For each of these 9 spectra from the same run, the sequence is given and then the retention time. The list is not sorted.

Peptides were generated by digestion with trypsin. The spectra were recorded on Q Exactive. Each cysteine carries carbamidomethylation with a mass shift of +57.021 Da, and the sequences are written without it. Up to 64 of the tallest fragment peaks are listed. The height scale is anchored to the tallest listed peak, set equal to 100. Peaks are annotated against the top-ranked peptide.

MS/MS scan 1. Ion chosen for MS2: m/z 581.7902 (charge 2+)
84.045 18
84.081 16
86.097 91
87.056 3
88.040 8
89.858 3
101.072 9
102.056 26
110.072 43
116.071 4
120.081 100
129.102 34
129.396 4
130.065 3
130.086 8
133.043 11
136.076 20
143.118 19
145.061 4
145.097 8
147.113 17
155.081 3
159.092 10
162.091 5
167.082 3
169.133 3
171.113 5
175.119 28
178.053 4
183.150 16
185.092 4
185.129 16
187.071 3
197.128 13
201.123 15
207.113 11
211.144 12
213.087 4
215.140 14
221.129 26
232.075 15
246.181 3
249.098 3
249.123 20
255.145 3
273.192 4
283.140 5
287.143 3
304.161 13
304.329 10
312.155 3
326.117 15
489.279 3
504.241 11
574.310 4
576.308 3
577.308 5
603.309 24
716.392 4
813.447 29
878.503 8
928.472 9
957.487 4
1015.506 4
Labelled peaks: y(1) +R = 175.119; y(2) +E = 304.161; y(4) +AE = 504.241; y(5) +V = 603.309; y(6) +I = 716.392; y(7) +P = 813.447; y(8) +D = 928.472; y(9) +S = 1015.506; a(2) = 207.113; immonium E-H2O = 84.045; immonium L/I = 86.097; immonium D = 88.040; immonium E = 102.056; immonium F = 120.081
Top hit: FSDPIVAEER (prob. 99%)
tR = 54.5 min

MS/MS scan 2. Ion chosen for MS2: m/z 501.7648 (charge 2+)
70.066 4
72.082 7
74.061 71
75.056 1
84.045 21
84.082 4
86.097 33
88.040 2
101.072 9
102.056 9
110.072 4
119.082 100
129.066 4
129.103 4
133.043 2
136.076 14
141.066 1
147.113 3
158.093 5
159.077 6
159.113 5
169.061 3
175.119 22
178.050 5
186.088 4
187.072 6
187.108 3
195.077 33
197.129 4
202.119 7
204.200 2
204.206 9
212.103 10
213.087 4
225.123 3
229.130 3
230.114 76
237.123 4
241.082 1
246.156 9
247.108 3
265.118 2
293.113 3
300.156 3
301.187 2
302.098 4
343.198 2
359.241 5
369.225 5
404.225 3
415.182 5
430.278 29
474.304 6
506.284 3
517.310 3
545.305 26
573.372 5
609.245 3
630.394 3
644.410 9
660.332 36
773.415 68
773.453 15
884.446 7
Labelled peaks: y(1) +R = 175.119; y(2) +A = 246.156; y(3) +I = 359.241; y(4) +A = 430.278; y(5) +D = 545.305; y(6) +D = 660.332; y(7) +L = 773.415; b(2) +TQ = 230.114; b(3) +L = 343.198; y(1)-NH3 = 158.093; y(2)-NH3 = 229.130; y(8)-NH3 = 884.446; b(2)-H2O = 212.103; b(2)-NH3 = 213.087; a(1) = 74.061; a(2) = 202.119; int(DA-CO) = 159.077; int(DA) = 187.072; int(DAI) = 300.156; int(DDA) = 302.098; int(LDDA) = 415.182; immonium Q-NH3 = 84.045; immonium L/I = 86.097; immonium D = 88.040; immonium Q = 101.072
Top hit: TQLDDAIAR (prob. 99%)
tR = 43.0 min

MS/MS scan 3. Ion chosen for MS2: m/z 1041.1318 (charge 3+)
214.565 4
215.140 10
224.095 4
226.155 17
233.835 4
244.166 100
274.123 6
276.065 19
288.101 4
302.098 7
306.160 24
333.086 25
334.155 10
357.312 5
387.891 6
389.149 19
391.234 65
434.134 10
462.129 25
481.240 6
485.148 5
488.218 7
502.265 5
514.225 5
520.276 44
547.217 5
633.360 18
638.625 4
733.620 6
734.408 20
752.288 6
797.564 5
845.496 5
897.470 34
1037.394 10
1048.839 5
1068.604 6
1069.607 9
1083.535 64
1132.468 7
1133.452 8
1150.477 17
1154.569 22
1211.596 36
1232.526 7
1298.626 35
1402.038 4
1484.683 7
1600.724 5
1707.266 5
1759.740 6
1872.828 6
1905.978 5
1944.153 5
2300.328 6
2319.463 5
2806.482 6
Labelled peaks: y(2) +PK = 244.166; y(3) +F = 391.234; y(4) +E = 520.276; y(5) +I = 633.360; y(6) +T = 734.408; y(7) +Y = 897.470; y(9) +GE = 1083.535; y(10) +A = 1154.569; y(11) +G = 1211.596; y(12) +S = 1298.626; y(14) +GE = 1484.683; y(16) +CD = 1759.740; y(17) +L = 1872.828; b(2) +FW = 334.155; b(6) = 752.288; b(9) +GNN = 1037.394; b(10) +I = 1150.477; y(2)-H2O = 226.155; y(4)-H2O = 502.265; b(10)-H2O = 1132.468; b(10)-NH3 = 1133.452; b(11)-NH3 = 1232.526; a(2) = 306.160; int(TI) = 215.140; int(LC) = 274.123; int(CD) = 276.065; int(DGE) = 302.098; int(CDG) = 333.086; int(LCD) = 389.149; int(CDGE) = 462.129; int(VLCD) = 488.218
Top hit: FWSTDDGNNIVLCDGESGAGEYTIEFPK (prob. 99%)
tR = 91.2 min

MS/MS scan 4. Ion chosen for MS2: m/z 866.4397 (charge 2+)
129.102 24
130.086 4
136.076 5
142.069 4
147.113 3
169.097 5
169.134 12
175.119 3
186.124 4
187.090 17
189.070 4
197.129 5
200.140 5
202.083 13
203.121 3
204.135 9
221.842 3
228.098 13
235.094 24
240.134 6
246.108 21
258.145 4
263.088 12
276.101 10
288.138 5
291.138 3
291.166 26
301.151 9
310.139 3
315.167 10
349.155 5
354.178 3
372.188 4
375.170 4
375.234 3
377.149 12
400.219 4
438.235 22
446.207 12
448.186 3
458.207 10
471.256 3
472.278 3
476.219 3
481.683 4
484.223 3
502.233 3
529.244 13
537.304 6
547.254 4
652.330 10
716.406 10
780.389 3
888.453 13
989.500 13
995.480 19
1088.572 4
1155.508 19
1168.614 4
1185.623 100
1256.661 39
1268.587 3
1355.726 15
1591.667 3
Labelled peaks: y(1) +R = 175.119; y(3) +SI = 375.234; y(6) +NNI = 716.406; y(8) +GD = 888.453; y(9) +T = 989.500; y(10) +V = 1088.572; y(11) +P = 1185.623; y(12) +A = 1256.661; y(13) +V = 1355.726; b(3) +TSG = 246.108; b(4) +M = 377.149; b(5) +V = 476.219; b(6) +A = 547.254; b(3)-H2O = 228.098; b(5)-H2O = 458.207; b(6)-H2O = 529.244; a(4) = 349.155; int(AP) = 169.097; int(PV-CO) = 169.134; int(GM) = 189.070; int(PV) = 197.129; int(VTG-H2O) = 240.134; int(VTG) = 258.145; int(SGM) = 276.101; int(GMV) = 288.138; int(NIS) = 315.167; int(SGMV) = 375.170
Top hit: TSGMVAPVTGDNNISIR (prob. 99%)
tR = 60.2 min

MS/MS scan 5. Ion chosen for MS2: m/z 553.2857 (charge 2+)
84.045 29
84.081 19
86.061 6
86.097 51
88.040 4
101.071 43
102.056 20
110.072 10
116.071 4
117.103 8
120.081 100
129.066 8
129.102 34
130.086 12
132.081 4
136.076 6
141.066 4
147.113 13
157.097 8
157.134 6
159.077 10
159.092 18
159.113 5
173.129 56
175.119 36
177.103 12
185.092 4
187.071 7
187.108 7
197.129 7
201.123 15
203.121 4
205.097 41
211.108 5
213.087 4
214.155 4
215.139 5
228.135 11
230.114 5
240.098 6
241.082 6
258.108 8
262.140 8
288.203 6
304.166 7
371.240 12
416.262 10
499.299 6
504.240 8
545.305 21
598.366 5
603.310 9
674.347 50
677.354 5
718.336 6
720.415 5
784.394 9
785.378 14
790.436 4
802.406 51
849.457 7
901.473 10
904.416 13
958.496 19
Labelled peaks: y(1) +R = 175.119; y(2) +L = 288.203; y(3) +Q = 416.262; y(4) +E = 545.305; y(5) +E = 674.347; y(6) +Q = 802.406; y(7) +V = 901.473; y(8) +G = 958.496; b(2) +FG = 205.097; b(3) +V = 304.166; y(6)-H2O = 784.394; y(6)-NH3 = 785.378; a(2) = 177.103; int(GV-CO) = 129.102; int(GV) = 157.097; int(VQ) = 228.135; int(QE-CO) = 230.114; int(QE-H2O) = 240.098; int(QE) = 258.108; immonium E-H2O = 84.045; immonium L/I = 86.097; immonium Q = 101.071; immonium E = 102.056; immonium F = 120.081
Top hit: FGVQEEQLR (prob. 99%)
tR = 48.8 min

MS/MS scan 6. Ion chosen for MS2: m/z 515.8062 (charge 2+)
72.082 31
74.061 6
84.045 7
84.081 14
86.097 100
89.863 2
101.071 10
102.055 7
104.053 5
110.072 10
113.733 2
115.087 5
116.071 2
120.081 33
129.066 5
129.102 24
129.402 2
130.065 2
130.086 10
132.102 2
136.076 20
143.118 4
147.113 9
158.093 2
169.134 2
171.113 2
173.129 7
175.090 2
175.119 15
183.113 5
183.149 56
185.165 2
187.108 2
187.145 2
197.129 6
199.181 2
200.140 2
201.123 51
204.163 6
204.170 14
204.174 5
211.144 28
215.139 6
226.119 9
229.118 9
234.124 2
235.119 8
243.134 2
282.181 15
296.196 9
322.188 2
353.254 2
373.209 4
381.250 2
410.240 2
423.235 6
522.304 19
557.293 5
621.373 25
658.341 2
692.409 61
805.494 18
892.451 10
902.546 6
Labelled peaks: y(1) +R = 175.119; y(2) +F = 322.188; y(3) +T = 423.235; y(4) +V = 522.304; y(5) +V = 621.373; y(6) +A = 692.409; y(7) +L = 805.494; y(8) +P = 902.546; b(2) +GA = 129.066; b(3) +P = 226.119; b(5) +LA = 410.240; y(1)-NH3 = 158.093; a(2) = 101.071; int(AV-CO) = 143.118; int(AV) = 171.113; int(VT-CO) = 173.129; int(VT-H2O) = 183.113; int(PL-CO) = 183.149; int(VT) = 201.123; int(PL) = 211.144; int(APL) = 282.181; int(PLAV) = 381.250; immonium V = 72.082; immonium T = 74.061; immonium L/I = 86.097; immonium F = 120.081
Top hit: GAPLAVVTFR (prob. 99%)
tR = 68.3 min

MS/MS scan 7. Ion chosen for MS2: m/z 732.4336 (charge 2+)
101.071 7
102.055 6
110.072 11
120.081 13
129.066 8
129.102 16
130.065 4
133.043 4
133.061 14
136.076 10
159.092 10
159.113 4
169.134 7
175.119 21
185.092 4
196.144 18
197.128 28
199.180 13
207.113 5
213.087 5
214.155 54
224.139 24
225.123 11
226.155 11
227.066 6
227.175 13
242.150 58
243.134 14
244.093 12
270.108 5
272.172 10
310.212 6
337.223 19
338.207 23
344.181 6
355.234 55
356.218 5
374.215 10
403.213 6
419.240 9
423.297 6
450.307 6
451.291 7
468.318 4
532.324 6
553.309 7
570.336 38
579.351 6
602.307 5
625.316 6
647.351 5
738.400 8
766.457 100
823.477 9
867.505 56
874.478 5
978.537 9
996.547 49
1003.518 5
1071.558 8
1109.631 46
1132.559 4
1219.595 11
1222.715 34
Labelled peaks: y(1) +R = 175.119; y(3) +AQ = 374.215; y(5) +PV = 570.336; y(7) +PV = 766.457; y(8) +T = 867.505; y(9) +E = 996.547; y(10) +L = 1109.631; y(11) +L = 1222.715; b(2) +QL = 242.150; b(3) +L = 355.234; b(4) +L = 468.318; y(5)-NH3 = 553.309; y(9)-H2O = 978.537; b(2)-H2O = 224.139; b(2)-NH3 = 225.123; b(3)-H2O = 337.223; b(3)-NH3 = 338.207; b(4)-H2O = 450.307; b(4)-NH3 = 451.291; b(5)-H2O = 579.351; a(1) = 101.071; a(2) = 214.155; int(PV-CO) = 169.134; int(PV) = 197.128; int(LL-CO) = 199.180; int(LL) = 227.175; int(LE) = 243.134; int(LET) = 344.181; int(LLE) = 356.218; immonium E = 102.055
Top hit: QLLLETPVPVAQR (prob. 99%)
tR = 71.7 min

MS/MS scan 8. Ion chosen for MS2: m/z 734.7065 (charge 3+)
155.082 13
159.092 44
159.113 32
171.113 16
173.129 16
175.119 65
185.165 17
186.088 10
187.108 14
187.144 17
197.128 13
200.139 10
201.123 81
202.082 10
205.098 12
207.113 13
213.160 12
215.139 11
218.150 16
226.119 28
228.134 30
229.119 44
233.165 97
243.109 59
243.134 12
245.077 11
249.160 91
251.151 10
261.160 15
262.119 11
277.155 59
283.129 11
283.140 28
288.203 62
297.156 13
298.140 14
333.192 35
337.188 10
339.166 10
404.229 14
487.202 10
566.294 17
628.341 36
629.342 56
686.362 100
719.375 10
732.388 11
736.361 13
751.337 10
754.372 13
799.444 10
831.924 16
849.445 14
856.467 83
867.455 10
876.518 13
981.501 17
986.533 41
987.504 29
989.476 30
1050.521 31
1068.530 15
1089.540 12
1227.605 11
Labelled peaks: y(2) +WK = 333.192; y(3) +A = 404.229; y(5) +PQ = 629.342; y(6) +G = 686.362; y(7) +L = 799.444; y(8) +G = 856.467; y(9) +M = 987.504; b(2) +SV = 187.108; b(5) +LHE = 566.294; b(7) +ST = 754.372; b(8) +L = 867.455; b(9) +N = 981.501; b(10) +S = 1068.530; b(7)-H2O = 736.361; b(8)-H2O = 849.445; b(10)-H2O = 1050.521; a(2) = 159.113; int(GLG) = 228.134; int(GPQ) = 283.140; int(PQA) = 297.156; immonium W = 159.092
Top hit: SVLHESTLNSFMGLGPQAWK (prob. 99%)
tR = 86.2 min

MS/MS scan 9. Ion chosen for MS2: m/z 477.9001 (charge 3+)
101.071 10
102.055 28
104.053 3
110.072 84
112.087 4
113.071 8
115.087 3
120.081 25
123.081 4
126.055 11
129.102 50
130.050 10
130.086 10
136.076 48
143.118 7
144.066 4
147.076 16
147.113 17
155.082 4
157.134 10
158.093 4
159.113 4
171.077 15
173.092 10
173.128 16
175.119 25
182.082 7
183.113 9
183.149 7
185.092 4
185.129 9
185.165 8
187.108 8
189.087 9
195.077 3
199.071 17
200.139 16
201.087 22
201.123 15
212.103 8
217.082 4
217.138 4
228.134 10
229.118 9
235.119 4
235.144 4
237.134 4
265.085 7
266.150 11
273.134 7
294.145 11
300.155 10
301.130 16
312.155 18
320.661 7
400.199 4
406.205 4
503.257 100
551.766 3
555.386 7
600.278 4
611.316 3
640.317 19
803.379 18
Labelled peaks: y(1) +R = 175.119; y(4) +SSG = 406.205; y(5) +P = 503.257; y(6) +H = 640.317; y(6) 2+ = 320.661; y(7) +Y = 803.379; y(10) 2+ +AEV = 551.766; b(2) +ES = 217.082; y(1)-NH3 = 158.093; b(2)-H2O = 199.071; b(3)-H2O = 312.155; a(1) = 102.055; a(2) = 189.087; int(LA-CO) = 157.134; int(AE-CO) = 173.092; int(SL-CO) = 173.128; int(SL-H2O) = 183.113; int(PS) = 185.092; int(LA) = 185.129; int(AE) = 201.087; int(SL) = 201.123; int(EV) = 229.118; int(HP) = 235.119; int(YH-CO) = 273.134; int(AEV) = 300.155; int(YH) = 301.130; int(VYH) = 400.199; immonium H = 110.072; immonium R-NH3 = 112.087; immonium Y = 136.076
Top hit: ESLAEVYHPSSGR (prob. 99%)
tR = 44.7 min